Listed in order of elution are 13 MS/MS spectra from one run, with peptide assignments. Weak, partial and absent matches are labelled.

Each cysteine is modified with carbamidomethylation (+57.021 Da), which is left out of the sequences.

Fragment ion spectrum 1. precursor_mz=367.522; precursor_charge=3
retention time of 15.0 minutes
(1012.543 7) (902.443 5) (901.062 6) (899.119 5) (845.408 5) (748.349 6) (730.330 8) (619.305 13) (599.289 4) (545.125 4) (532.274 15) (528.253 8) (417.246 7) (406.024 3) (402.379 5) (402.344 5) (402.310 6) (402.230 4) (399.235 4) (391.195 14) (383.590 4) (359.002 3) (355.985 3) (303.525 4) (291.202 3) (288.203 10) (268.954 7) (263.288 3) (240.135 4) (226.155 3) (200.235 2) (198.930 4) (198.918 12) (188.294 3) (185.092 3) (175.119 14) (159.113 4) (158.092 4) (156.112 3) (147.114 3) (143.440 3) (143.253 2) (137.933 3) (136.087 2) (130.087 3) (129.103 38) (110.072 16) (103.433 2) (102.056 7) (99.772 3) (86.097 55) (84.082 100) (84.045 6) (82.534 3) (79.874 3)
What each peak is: 84.082: Imm-K-NH3 | 86.097: Imm-L/I | 110.072: Imm-H | 175.119: y1 | 391.195: y3 | 528.253: y4 | 730.330: y6 | 102.056: Imm-E | 84.045: Imm-E-H2O | 599.289: y5 | 158.092: y1-NH3
Candidates:
  IKEMAHSER: 90%
Modified residues: none; Molecular formula: C45H77N15O15S; Protein match: Ribosome-binding protein 1 (Ribosome receptor protein) (MRRp), putative (A0A3Q0KSW7); Protein positions: 259-267

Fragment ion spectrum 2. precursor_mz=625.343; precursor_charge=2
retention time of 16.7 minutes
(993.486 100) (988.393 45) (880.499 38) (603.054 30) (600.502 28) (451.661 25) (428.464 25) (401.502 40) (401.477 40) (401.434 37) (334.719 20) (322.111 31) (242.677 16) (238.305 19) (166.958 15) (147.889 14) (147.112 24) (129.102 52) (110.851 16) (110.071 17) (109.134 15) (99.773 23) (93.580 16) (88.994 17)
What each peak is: no ion series assigned
Candidates: unknown

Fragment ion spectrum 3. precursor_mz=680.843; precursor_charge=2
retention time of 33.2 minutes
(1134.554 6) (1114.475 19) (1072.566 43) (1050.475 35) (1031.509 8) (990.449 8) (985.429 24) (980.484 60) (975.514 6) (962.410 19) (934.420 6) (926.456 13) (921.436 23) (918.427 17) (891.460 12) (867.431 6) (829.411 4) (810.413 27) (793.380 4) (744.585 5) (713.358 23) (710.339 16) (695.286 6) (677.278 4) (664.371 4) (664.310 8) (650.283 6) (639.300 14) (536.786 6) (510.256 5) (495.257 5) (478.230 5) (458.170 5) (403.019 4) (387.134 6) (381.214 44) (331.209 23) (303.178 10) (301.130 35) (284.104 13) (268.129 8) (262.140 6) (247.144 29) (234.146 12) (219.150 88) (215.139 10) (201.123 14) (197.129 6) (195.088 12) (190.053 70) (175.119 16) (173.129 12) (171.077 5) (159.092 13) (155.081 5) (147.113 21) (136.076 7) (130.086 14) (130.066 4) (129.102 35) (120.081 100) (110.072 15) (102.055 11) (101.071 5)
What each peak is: 190.053: b1 | 1072.566: y10 | 129.102: y1-H2O | 147.113: y1 | 130.086: y1-NH3 | 102.055: Imm-E | 262.140: y2 | 975.514: y9 | 536.786: y10^2
Candidates:
  [+42.0106]-M[+15.9949]VPGATNKLEDK: 70%
  something else: 30%
Likely also present: FVEGAM[+15.9949]AEEYAK, 2+, precursor 680.81. Ions: 247.144: b2 | 381.214: y3 | 510.256: y4 | 639.300: y5 | 710.339: y6 | 985.429: y9 | 1114.475: y10

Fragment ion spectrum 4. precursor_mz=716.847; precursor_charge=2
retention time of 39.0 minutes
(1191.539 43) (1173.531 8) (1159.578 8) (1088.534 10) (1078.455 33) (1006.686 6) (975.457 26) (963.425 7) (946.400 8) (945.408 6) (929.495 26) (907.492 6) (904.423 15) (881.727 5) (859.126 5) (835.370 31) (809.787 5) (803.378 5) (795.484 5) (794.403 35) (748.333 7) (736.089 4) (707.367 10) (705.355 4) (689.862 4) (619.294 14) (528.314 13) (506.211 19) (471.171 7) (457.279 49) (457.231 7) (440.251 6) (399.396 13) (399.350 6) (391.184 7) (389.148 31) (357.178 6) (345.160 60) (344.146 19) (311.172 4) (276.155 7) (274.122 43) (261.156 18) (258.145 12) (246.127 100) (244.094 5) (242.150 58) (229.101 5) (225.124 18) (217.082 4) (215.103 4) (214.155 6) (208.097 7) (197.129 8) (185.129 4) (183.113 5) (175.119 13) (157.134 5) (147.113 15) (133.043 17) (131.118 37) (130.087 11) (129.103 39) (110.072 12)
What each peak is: 242.150: b2 | 1191.539: y10 | 129.103: y1-H2O | 1078.455: y9 | 835.370: y7 | 506.211: y4 | 344.146: internal-IDD | 225.124: b2-NH3 | 147.113: y1 | 619.294: y5 | 258.145: y2-H2O | 130.087: y1-NH3 | 946.400: y8-NH3 | 1173.531: y10-H2O | 391.184: y3 | 963.425: y8 | 276.155: y2 | 748.333: y6 | 357.178: internal-QID | 214.155: a2 | 945.408: y8-H2O
Candidates:
  LQIDQSEIDDEK: 99%
Modified residues: none; Molecular formula: C59H97N15O26; Protein match: Fibrillin-2-like (A0A3Q0KBG5); Protein positions: 465-476
Likely also present: CLALATCDAPVNK, 2+, precursor 716.85. Ions: 261.156: y2 | 274.122: b2 | 345.160: b3 | 457.279: y4 | 528.314: y5 | 803.378: y7 | 904.423: y8 | 975.457: y9 | 1159.578: y11

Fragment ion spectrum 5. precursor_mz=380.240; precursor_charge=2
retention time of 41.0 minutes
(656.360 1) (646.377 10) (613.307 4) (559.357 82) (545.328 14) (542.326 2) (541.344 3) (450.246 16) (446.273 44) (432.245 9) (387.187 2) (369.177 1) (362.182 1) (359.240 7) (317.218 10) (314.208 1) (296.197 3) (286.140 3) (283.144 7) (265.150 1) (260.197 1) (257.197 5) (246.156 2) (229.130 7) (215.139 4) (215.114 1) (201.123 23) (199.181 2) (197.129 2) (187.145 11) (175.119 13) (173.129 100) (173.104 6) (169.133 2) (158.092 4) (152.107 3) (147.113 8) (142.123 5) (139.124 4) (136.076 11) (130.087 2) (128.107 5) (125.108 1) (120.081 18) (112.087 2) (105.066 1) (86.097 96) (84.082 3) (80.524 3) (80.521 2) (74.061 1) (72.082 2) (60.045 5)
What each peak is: 173.129: a2 | 86.097: Imm-L/I | 559.357: y5 | 446.273: y4 | 201.123: b2 | 175.119: y1 | 229.130: y2-NH3 | 359.240: y3 | 60.045: a1 | 158.092: y1-NH3 | 541.344: y5-H2O | 296.197: b3-H2O | 246.156: y2 | 112.087: Imm-R-NH3 | 542.326: y5-NH3 | 314.208: b3
Candidates:
  SILSIAR: 85%
  something else: 15%
Modified residues: none; Molecular formula: C33H62N10O10; Protein match: RNA helicase (G4LXB6); Protein positions: 205-211

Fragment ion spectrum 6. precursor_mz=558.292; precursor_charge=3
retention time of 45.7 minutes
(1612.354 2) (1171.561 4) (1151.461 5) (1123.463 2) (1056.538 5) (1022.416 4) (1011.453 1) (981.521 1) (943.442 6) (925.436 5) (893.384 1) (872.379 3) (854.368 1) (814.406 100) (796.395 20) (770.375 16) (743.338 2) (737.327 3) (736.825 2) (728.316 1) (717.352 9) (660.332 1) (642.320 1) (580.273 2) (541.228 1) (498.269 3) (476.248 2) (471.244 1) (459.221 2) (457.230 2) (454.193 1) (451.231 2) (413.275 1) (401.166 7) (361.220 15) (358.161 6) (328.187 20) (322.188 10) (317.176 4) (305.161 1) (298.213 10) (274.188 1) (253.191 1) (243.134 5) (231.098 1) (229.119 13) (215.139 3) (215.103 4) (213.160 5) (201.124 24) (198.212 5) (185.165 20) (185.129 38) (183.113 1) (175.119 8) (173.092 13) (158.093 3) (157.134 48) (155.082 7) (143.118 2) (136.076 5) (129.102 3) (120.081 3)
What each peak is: no ion series assigned
Candidates: unknown

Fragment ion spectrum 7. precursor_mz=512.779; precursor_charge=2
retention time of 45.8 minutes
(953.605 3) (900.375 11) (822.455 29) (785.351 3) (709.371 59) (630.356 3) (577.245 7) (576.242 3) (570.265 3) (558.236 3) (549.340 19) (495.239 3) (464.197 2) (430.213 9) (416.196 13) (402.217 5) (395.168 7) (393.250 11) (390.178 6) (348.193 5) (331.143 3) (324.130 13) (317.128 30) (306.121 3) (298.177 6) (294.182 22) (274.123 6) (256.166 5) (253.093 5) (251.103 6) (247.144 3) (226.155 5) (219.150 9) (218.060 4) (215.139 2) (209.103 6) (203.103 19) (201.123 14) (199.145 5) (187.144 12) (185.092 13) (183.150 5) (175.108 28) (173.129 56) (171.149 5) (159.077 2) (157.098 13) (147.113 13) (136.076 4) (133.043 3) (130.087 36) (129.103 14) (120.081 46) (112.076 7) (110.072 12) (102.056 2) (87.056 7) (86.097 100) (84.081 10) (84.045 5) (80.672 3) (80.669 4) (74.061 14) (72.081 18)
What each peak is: no ion series assigned
Candidates: unassigned

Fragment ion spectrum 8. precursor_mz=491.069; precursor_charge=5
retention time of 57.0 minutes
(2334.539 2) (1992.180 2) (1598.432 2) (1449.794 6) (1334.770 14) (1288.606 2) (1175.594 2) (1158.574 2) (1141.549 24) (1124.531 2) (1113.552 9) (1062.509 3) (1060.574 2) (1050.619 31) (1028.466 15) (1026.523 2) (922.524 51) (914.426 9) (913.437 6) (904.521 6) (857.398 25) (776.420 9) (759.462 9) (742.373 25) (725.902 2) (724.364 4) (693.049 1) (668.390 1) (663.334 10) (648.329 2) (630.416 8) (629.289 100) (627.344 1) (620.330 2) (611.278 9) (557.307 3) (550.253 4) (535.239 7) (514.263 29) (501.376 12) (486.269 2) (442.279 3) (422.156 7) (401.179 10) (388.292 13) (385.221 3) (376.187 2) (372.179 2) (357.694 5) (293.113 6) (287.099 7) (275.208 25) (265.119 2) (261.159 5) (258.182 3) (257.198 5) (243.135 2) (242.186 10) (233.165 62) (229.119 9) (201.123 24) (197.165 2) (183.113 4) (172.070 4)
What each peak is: 275.208: y2 | 388.292: y3 | 501.376: y4 | 257.198: y2-H2O | 258.182: y2-NH3
Candidates:
  ITTDGSGNYMIDDVLIKNLIKK: 60%
  something else: 40%

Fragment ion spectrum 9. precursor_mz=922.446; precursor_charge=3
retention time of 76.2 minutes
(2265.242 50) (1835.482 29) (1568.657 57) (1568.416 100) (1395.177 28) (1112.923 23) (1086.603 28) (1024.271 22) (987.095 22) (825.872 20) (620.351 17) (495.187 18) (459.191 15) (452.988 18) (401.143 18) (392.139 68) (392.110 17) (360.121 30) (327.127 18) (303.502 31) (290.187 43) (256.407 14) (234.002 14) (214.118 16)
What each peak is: no ion series assigned
Candidates: unknown

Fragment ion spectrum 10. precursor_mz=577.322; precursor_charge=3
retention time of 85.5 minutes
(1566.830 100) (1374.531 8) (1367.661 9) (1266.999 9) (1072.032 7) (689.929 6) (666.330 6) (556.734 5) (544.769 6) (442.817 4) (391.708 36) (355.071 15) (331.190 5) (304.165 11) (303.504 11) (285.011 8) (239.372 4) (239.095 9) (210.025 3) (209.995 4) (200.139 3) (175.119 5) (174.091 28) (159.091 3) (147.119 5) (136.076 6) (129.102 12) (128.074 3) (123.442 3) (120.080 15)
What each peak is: no ion series assigned
Candidates: not identified

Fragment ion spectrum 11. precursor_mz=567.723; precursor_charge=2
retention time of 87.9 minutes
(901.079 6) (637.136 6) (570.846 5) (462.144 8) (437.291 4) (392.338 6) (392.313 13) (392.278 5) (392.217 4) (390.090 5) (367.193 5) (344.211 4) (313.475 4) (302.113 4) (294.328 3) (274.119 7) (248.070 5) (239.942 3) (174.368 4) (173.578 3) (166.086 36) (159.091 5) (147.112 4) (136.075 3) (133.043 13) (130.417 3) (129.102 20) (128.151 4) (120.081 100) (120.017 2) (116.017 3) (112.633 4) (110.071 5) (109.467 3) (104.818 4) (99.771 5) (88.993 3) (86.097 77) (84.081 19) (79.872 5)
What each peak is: no ion series assigned
Candidates: unknown

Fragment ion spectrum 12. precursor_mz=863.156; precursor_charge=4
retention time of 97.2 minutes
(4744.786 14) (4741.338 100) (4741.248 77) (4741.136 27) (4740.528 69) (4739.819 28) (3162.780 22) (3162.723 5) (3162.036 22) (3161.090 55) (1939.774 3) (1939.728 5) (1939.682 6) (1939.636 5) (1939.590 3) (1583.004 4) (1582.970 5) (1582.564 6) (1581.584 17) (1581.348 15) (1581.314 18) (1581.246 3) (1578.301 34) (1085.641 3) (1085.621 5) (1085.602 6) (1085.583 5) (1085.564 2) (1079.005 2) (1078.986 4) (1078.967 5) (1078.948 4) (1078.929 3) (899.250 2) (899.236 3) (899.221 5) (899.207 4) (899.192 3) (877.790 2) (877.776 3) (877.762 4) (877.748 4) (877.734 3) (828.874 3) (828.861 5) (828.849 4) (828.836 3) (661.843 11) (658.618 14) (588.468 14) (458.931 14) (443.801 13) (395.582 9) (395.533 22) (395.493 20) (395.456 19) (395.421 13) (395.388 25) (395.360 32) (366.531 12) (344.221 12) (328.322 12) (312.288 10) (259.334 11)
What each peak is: no ion series assigned
Candidates: not identified

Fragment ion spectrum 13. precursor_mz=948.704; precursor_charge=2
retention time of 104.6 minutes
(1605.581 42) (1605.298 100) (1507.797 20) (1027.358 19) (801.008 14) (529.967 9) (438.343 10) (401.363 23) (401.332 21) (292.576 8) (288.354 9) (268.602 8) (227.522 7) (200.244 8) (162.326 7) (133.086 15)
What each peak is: no ion series assigned
Candidates: no peptide assigned

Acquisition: The sample was sourced from Schistosoma mansoni. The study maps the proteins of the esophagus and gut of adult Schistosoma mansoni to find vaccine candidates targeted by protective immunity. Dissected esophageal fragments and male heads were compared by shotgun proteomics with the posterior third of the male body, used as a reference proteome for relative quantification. Recorded for this sample: material: esophageal fragment; time: adult, 45 days after mouse infection. The protease used was trypsin.